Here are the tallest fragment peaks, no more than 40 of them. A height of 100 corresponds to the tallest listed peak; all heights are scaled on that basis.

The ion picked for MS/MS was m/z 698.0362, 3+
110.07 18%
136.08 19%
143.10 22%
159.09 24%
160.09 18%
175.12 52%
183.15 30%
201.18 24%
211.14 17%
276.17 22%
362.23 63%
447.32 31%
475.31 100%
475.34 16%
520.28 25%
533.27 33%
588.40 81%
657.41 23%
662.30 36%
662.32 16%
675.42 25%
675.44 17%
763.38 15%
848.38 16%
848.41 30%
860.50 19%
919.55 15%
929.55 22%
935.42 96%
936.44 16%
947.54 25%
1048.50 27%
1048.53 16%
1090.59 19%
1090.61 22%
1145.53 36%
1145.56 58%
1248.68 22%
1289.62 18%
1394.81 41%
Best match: (+304.21)-GLLSQGSPLSWEETQR (almost certain)
PTMs: an iTRAQ 8-plex tag on the N-terminus; Chemical formula: C84[13C]7H146N25[15N]O30; Monoisotopic mass: 2091.0903 Da; Error: -1.7 ppm; Cleavages seen: 13 of 15; Neutral mass: 2091.087 Da
Fragment ions:
110.07 18% <none>
136.08 19% <none>
143.10 22% <none>
159.09 24% <immonium W>
160.09 18% <none>
175.12 52% <y(1)>
183.15 30% <none>
201.18 24% <none>
211.14 17% <int PL>
276.17 22% <none>
362.23 63% <b(1)>
447.32 31% <a(2)>
475.31 100% <b(2)>
475.34 16% <none>
520.28 25% <none>
533.27 33% <y(4)>
588.40 81% <b(3)>
657.41 23% <b(4)-H2O>
662.30 36% <y(5)>
662.32 16% <none>
675.42 25% <none>
675.44 17% <b(4)>
763.38 15% <none>
848.38 16% <y(6)>
848.41 30% <none>
860.50 19% <b(6)>
919.55 15% <none>
929.55 22% <b(7)-H2O>
935.42 96% <y(7)>
936.44 16% <none>
947.54 25% <b(7)>
1048.50 27% <y(8)>
1048.53 16% <none>
1090.59 19% <none>
1090.61 22% <none>
1145.53 36% <none>
1145.56 58% <y(9)>
1248.68 22% <none>
1289.62 18% <y(11)>
1394.81 41% <none>

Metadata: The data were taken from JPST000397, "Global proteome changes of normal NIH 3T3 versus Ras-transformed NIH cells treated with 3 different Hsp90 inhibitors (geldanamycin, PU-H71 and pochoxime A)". The sample is from Mus musculus. An isogenic pair of normal and Ras-transformed NIH-3T3 mouse fibroblasts was used to test how three chemically different Hsp90 inhibitors (geldanamycin, PU-H71, pochoxime A) change the proteome, and whether transformed cells are more sensitive. Cells were treated at IC25 doses or with DMSO for 24 h, and the eight conditions were multiplexed with iTRAQ 8-plex in three biological experiments, each fractionated before LC-MS/MS. Recorded for this sample: material: cultured fibroblast cells; time: 24 h treatment; medium: DMEM with 10% fetal bovine serum; mixed in run: normal NIH-3T3 and Ras-transformed NIH-3T3 cells treated with vehicle (DMSO), geldanamycin, PU-H71 or pochoxime A. The digesting enzyme was trypsin. Spectra from TripleTOF 5600.